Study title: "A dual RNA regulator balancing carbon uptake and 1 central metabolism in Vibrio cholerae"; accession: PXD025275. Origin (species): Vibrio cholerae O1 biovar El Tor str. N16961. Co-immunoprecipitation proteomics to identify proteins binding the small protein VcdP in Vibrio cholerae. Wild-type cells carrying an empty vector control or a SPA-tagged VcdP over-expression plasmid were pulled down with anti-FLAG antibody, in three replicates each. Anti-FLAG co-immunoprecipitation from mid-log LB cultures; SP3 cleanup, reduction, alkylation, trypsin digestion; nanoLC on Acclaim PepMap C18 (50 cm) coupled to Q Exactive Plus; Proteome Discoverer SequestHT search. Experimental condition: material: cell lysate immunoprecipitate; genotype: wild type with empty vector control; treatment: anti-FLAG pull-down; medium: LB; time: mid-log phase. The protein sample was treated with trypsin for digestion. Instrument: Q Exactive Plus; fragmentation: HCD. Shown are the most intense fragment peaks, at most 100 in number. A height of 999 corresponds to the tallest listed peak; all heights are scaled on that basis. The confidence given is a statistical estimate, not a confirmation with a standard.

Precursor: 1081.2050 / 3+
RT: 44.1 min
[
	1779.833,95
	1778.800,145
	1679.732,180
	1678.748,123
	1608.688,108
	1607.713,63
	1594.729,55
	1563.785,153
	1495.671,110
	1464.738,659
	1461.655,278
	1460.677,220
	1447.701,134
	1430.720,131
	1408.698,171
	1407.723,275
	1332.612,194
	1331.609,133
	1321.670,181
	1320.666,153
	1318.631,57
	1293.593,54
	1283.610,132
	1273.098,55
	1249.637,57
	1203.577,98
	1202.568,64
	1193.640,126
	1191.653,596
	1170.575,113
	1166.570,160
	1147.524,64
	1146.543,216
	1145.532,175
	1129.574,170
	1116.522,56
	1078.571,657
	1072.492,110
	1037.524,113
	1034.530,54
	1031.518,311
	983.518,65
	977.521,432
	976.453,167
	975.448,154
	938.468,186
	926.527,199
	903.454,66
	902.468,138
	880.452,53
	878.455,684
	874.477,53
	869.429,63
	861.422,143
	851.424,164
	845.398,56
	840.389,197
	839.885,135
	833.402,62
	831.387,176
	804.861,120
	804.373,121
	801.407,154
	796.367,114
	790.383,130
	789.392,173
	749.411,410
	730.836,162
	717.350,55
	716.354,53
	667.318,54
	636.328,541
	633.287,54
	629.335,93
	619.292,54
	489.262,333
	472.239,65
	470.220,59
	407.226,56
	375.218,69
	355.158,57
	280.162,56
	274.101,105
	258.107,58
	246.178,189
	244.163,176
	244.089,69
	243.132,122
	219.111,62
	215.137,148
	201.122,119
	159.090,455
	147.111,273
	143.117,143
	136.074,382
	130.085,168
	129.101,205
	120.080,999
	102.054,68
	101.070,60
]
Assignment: GLWEFRLENGEEFAVGSELTVELFNEVK
Assignment confidence: 99%
Modifications: none
Elemental formula: C148H221N35O47
Precursor mass error: -1.5 ppm
Bonds covered: 21 of 27
Protein match: Large ribosomal subunit protein uL3 (rplC, Q9KNY4)
Organism: Vibrio cholerae
Observed mass: 3240.593 Da
Peak labels: 102.054: E immonium, 120.080: F immonium, 129.101: y1-H2O, 130.085: y1-NH3, 143.117: a2, 147.111: y1, 159.090: W immonium, 201.122: TV internal, 215.137: LT internal, 219.111: FA internal, 243.132: LE internal, 244.089: EN internal, 246.178: y2, 274.101: GSE internal, 375.218: y3, 472.239: y4-NH3, 489.262: y4, 619.292: y5-NH3, 633.287: b5, 636.328: y5, 730.836: b12^2, 749.411: y6, 789.392: b6, 804.373: b13^2, 831.387: b14-NH3^2, 839.885: b14^2, 840.389: b14^2 13C, 861.422: y7-NH3, 878.455: y7, 902.468: b7, 977.521: y8, 1031.518: b8, 1078.571: y9, 1191.653: y10, 1202.568: b10, 1331.609: b11, 1332.612: b11 13C, 1407.723: y12, 1447.701: y13-NH3, 1460.677: b12, 1464.738: y13, 1563.785: y14, 1607.713: b13, 1678.748: b14